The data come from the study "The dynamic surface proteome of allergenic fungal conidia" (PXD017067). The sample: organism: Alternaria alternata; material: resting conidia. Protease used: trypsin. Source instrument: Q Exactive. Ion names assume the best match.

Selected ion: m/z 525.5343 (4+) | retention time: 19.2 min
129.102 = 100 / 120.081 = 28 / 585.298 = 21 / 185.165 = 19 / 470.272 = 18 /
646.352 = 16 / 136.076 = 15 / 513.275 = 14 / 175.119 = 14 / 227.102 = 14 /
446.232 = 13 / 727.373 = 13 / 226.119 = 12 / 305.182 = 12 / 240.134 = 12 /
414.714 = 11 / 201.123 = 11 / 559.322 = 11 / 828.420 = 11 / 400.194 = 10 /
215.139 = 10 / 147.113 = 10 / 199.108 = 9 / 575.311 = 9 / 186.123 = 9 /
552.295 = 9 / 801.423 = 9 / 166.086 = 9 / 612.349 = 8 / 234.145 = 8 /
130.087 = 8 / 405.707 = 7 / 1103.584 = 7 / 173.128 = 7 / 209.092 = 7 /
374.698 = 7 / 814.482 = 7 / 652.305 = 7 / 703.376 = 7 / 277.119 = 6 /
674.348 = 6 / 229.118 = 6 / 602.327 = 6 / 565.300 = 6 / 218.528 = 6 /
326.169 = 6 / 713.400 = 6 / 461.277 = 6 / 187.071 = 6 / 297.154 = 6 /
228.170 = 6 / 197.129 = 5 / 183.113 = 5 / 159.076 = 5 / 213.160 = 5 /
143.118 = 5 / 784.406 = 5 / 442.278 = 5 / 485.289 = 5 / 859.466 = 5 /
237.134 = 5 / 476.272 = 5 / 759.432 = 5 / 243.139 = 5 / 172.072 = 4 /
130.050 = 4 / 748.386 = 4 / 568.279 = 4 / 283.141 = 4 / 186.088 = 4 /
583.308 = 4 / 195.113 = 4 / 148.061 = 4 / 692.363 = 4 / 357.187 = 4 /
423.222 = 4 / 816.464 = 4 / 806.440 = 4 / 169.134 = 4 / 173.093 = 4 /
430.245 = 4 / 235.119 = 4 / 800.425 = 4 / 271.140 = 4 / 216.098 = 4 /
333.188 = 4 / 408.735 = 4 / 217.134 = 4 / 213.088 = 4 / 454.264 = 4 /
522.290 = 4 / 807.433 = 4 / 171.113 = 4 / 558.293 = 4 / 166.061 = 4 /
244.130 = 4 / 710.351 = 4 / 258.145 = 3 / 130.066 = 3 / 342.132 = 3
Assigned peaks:
129.102 → y1-18
130.087 → y1-17
147.113 → y1
234.145 → y2
305.182 → y3
400.194 → b3
461.277 → y5
513.275 → b4
558.293 → y6-17
575.311 → y6
612.349 → b5
646.352 → y7
710.351 → b6-17
727.373 → b6
759.432 → y8
784.406 → b7
Plausible peptides:
  QRDIVDGKNSQVLANGVASK, almost certain, 99%
Molecular formula: C87H151N29O31
Calculated monoisotopic mass: 2098.1131 Da
Error: -2.4 ppm
Share of listed intensity explained: 29%
Backbone bonds with an ion: 12 of 19
Neutral mass: 2098.108 Da
Residues whose order the peaks leave open: Q1-D3, K8-V12, G16-V17